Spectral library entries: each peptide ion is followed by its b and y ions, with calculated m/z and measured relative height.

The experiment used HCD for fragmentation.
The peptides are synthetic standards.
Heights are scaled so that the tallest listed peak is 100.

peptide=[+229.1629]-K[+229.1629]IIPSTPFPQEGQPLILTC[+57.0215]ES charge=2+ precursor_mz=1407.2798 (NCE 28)
395.123 <8%> y3, 496.171 <7%> y4
587.428 <10%> b1, 609.255 <14%> y5
700.512 <17%> b2, 722.339 <10%> y6
784.484 <3%> b10^2, 813.596 <96%> b3
849.006 <14%> b11^2, 877.516 <8%> b12^2
910.649 <2%> b4, 932.476 <74%> y8
941.546 <100%> b13^2, 990.072 <7%> b14^2
997.681 <11%> b5, 1046.614 <60%> b15^2
1060.534 <3%> y9, 1098.729 <46%> b6
1103.156 <88%> b16^2, 1117.556 <7%> y10
1159.698 <51%> b17^2, 1210.222 <18%> b18^2
1246.598 <3%> y11, 1290.237 <5%> b19^2
1342.850 <56%> b8, 1354.759 <18%> b20^2
1471.710 <17%> y13, 1567.961 <5%> b10
1697.004 <5%> b11, 1715.831 <6%> y15
1754.025 <2%> b12, 1882.084 <12%> b13

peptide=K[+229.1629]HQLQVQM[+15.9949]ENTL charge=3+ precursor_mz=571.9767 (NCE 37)
132.102 <16%> y1, 233.150 <18%> y2
248.166 <24%> b2^2, 312.195 <100%> b3^2
368.737 <35%> b4^2, 432.766 <77%> b5^2
482.301 <50%> b6^2, 495.324 <62%> b2
546.330 <43%> b7^2, 619.847 <15%> b8^2
623.383 <14%> b3, 684.369 <12%> b9^2
736.467 <12%> b4, 864.525 <15%> b5
963.594 <8%> b6

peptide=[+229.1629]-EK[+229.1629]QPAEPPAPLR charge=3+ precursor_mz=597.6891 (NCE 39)
175.119 <52%> y1, 277.176 <6%> y5^2
288.203 <1%> y2, 325.703 <17%> y6^2
358.739 <21%> b2^2, 359.213 <13%> b1
385.256 <14%> y3, 422.768 <70%> b3^2
456.293 <6%> y4, 471.295 <14%> b4^2
506.813 <47%> b5^2, 553.346 <26%> y5
571.335 <91%> b6^2, 619.861 <32%> b7^2
650.398 <100%> y6, 668.387 <3%> b8^2
703.906 <13%> b9^2, 716.471 <4%> b2
716.927 <6%> y11^2, 779.441 <5%> y7
808.974 <5%> b11^2, 844.529 <7%> b3
850.478 <3%> y8, 947.531 <17%> y9
1012.619 <2%> b5, 1075.589 <2%> y10
1141.662 <6%> b6

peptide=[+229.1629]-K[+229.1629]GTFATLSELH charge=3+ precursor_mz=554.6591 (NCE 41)
156.077 <100%> y1, 269.161 <8%> y2
294.218 <2%> b1^2, 373.252 <7%> b3^2
446.786 <16%> b4^2, 482.305 <38%> b5^2
485.235 <1%> y4, 532.829 <65%> b6^2
587.428 <2%> b1, 589.371 <24%> b7^2
632.887 <20%> b8^2, 697.408 <6%> b9^2
745.497 <3%> b3, 892.566 <4%> b4
963.603 <7%> b5, 1064.651 <7%> b6
1177.734 <2%> b7, 1264.767 <2%> b8

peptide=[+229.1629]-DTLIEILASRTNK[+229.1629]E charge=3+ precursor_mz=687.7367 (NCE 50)
345.197 <63%> b1, 446.245 <74%> b2
505.318 <13%> y2, 559.329 <100%> b3
574.335 <2%> y8^2, 619.361 <11%> y3
630.877 <2%> y9^2, 672.413 <49%> b4
720.409 <12%> y4, 801.456 <72%> b5
914.540 <9%> b6, 1027.624 <3%> b7
1034.579 <3%> y7, 1147.663 <2%> y8
1260.747 <2%> y9, 1389.790 <2%> y10

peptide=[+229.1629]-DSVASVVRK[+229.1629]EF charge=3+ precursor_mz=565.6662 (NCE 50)
166.086 <16%> y1, 345.197 <92%> b1
432.229 <100%> b2, 522.306 <6%> b8^2
531.298 <93%> b3, 602.335 <85%> b4
632.385 <3%> y9^2, 652.387 <19%> y3
675.901 <4%> y10^2, 689.367 <77%> b5
788.435 <12%> b6, 887.504 <5%> b7